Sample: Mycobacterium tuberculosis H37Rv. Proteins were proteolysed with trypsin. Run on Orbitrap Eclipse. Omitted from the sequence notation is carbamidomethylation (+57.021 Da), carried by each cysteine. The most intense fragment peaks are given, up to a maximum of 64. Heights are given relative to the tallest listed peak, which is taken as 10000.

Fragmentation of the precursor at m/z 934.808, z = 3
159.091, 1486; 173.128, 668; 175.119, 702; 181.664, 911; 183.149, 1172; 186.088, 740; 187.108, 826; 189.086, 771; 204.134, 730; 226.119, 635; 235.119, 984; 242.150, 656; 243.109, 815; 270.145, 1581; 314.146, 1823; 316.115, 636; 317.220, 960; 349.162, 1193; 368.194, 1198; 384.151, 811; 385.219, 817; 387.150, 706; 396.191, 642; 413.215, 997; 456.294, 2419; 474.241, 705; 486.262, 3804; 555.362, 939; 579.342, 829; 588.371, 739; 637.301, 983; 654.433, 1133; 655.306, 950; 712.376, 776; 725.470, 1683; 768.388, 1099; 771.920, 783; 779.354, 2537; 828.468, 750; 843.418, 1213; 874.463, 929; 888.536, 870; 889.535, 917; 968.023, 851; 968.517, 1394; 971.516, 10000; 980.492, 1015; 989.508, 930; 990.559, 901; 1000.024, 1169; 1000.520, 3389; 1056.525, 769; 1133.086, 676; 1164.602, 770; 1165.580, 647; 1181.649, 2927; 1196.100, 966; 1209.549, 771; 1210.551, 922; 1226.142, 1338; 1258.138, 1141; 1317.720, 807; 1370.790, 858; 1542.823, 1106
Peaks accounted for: y10 = 971.516, y10++ = 486.262, y12 = 1181.649, b4 = 314.146, Imm-W = 159.091, b8 = 843.418, internal PHN = 349.162, y19++ = 980.492, b5 = 413.215, y3 = 317.220, y9 = 874.463, y2-NH3 = 187.108, a5 = 385.219, internal GGQ = 243.109, internal PGND = 384.151, b7 = 712.376, b3 = 186.088, y6 = 588.371, y2 = 204.134, b5-NH3 = 396.191
Top hit: AGGQVWLMPHNPAFDPIPGNDATVLGK (confidence 90%)
Modified residues: none
Formula: C127H192N34O36S
Matched intensity: 42%
Bond coverage: 11 of 26
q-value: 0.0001
Protein: LexA repressor (lexA, P9WHR7)
Observed mass: 2801.402 Da
Likely co-fragmented peptide: TSVWTVEPGHICPISM[Oxidation]TYAVVPALR (3+, m/z 934.14): y1 = 175.119, b2 = 189.086, y4 = 456.294, y5 = 555.362, y6 = 654.433, y7 = 725.470, y8 = 888.536